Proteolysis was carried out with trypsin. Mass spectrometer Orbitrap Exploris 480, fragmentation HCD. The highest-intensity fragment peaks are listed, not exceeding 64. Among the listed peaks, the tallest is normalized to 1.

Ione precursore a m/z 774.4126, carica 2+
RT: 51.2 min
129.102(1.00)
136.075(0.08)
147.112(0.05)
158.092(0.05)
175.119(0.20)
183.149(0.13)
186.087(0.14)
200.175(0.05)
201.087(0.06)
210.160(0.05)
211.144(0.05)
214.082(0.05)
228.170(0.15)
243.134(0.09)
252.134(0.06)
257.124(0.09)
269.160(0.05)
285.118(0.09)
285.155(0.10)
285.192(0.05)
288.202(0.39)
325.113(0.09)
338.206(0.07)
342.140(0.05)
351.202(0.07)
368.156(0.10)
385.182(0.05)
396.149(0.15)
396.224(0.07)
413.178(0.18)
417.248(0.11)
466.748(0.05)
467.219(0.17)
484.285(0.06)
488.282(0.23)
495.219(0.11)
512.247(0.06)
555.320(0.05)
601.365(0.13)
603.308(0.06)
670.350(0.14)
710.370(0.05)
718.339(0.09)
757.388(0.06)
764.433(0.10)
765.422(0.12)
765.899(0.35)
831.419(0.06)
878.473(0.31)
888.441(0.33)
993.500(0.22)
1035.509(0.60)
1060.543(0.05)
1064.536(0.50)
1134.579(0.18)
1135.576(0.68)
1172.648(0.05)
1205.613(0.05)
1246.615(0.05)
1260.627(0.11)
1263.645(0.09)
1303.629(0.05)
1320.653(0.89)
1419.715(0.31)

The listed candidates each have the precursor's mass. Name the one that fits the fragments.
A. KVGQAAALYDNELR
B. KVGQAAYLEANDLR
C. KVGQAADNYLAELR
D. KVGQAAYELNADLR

KVGQAADNYLAELR, choice C. b and y ions matched to peaks: 15 for A, 14 for B, 21 for C and 14 for D.

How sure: 0.99
Ion assignments:
* 1320.653 = y12
* 1135.576 = y10
* 1064.536 = y9
* 288.202 = y2
* 765.899 = parent-NH3(2+)
* 878.473 = y7
* 1419.715 = y13
* 488.282 = y4
* 993.500 = y8
* 175.119 = y1
* 228.170 = b2
* 186.087 = internal-GQ
* 670.350 = b7
* 601.365 = y5
* 1260.627 = b12
* 417.248 = y3
* 285.155 = internal-VGQ
* 764.433 = y6
* 243.134 = internal-EL
* 1263.645 = y11
* 257.124 = internal-GQA
* 136.075 = imm Y
* 396.224 = b4-NH3
* 484.285 = b5
* 201.087 = internal-AE
* 210.160 = b2-H2O
* 555.320 = b6
* 1303.629 = y12-NH3
* 211.144 = b2-NH3
* 200.175 = a2
* 1060.543 = b10
* 158.092 = y1-NH3
* 1246.615 = y11-NH3
* 710.370 = y13(2+)
* 285.192 = b3